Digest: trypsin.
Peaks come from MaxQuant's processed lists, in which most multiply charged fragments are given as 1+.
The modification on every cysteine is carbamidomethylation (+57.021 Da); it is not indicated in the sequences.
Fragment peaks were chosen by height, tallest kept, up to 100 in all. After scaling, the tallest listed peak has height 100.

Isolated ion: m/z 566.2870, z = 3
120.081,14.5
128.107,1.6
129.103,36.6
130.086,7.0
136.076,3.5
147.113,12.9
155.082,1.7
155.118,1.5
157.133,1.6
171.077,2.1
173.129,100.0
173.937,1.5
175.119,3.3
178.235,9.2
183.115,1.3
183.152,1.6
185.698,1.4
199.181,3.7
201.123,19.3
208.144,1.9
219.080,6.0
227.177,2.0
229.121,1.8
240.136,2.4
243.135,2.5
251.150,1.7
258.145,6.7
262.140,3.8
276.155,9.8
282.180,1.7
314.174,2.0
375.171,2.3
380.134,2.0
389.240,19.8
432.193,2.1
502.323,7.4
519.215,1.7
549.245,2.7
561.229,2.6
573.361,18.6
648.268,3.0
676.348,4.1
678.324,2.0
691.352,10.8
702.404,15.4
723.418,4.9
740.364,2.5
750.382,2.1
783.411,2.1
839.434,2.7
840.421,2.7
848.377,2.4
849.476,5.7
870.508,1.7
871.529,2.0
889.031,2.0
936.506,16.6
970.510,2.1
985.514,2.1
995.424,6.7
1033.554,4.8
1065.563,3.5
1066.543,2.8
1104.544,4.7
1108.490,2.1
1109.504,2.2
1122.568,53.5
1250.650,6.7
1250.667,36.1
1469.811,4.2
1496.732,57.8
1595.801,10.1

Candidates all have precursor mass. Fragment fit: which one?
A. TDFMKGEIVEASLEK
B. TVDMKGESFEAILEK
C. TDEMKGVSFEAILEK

TVDMKGESFEAILEK, option B.

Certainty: high, 99%
Ions assigned:
* 120.081 = F immonium
* 129.103 = y(1)-H2O
* 130.086 = y(1)-NH3
* 147.113 = y(1)
* 173.129 = a(2)
* 183.115 = b(2)-H2O
* 199.181 = int IL-CO
* 201.123 = b(2)
* 227.177 = int IL
* 243.135 = int LE
* 258.145 = y(2)-H2O
* 276.155 = y(2)
* 375.171 = int DMK
* 389.240 = y(3)
* 432.193 = int DMKG
* 502.323 = y(4)
* 573.361 = y(5)
* 691.352 = y(12) 2+
* 702.404 = y(6)
* 848.377 = b(8)
* 849.476 = y(7)
* 936.506 = y(8)
* 1122.568 = y(10)
* 1250.667 = y(11)
* 1496.732 = y(13)
* 1595.801 = y(14)